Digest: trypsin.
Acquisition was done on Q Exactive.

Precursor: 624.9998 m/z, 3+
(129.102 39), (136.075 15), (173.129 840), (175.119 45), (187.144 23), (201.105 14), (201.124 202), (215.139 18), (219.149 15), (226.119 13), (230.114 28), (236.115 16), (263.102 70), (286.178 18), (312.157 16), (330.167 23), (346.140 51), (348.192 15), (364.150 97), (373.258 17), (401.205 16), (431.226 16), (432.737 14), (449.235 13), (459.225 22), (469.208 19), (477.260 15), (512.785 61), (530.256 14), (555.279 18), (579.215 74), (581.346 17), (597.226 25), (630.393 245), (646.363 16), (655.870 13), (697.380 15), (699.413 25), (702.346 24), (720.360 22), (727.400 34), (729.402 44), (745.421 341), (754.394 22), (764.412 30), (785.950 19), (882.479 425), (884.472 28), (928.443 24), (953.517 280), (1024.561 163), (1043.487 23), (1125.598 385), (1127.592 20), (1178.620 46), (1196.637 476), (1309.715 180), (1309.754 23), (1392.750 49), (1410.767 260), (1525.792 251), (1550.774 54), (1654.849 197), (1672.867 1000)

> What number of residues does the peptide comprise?
The peptide has 18 residues.

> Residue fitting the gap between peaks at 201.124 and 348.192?
For a gap of 147.068, the match is phenylalanine (F), with residue mass 147.068.

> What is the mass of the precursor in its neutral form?
Take the m/z, subtract 1.00728, multiply what remains by 3, and you get 1871.978 Da.

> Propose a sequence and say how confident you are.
{"TVFDTLATAAHN[+0.9840]GTVVVR": "99%"}

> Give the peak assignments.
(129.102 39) ?, (136.075 15) ?, (173.129 840) a2, (175.119 45) y1, (187.144 23) int. TL-CO, (201.105 14) ?, (201.124 202) b2, (215.139 18) int. TL, (219.149 15) ?, (226.119 13) ?, (230.114 28) ?, (236.115 16) ?, (263.102 70) int. FD, (286.178 18) int. TLA, (312.157 16) int. DTL-H2O, (330.167 23) int. DTL, (346.140 51) int. FDT-H2O, (348.192 15) b3, (364.150 97) int. FDT, (373.258 17) y3, (401.205 16) int. DTLA, (431.226 16) ?, (432.737 14) y8-H2O++, (449.235 13) ?, (459.225 22) ?, (469.208 19) ?, (477.260 15) y9++, (512.785 61) y10++, (530.256 14) ?, (555.279 18) ?, (579.215 74) ?, (581.346 17) ?, (597.226 25) ?, (630.393 245) y6, (646.363 16) y13-H2O++, (655.870 13) ?, (697.380 15) y14-NH3++, (699.413 25) ?, (702.346 24) ?, (720.360 22) ?, (727.400 34) ?, (729.402 44) ?, (745.421 341) y7, (754.394 22) y15-H2O++, (764.412 30) ?, (785.950 19) ?, (882.479 425) y8, (884.472 28) ?, (928.443 24) ?, (953.517 280) y9, (1024.561 163) y10, (1043.487 23) ?, (1125.598 385) y11, (1127.592 20) ?, (1178.620 46) y12-H2O, (1196.637 476) y12, (1309.715 180) y13, (1309.754 23) ?, (1392.750 49) y14-H2O, (1410.767 260) y14, (1525.792 251) y15, (1550.774 54) ?, (1654.849 197) y16-H2O, (1672.867 1000) y16

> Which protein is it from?
asparaginase (ansB, A0A0F6B6K9, Salmonella typhimurium), residues 274 to 291 (shared; other genes: 7).

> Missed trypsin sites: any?
Zero.

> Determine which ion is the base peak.
The annotation at m/z 1672.867 is y16, which stands for the last 16 residues (FDTLATAAHNGTVVVR), charge 1+.

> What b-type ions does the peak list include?
b2 and b3.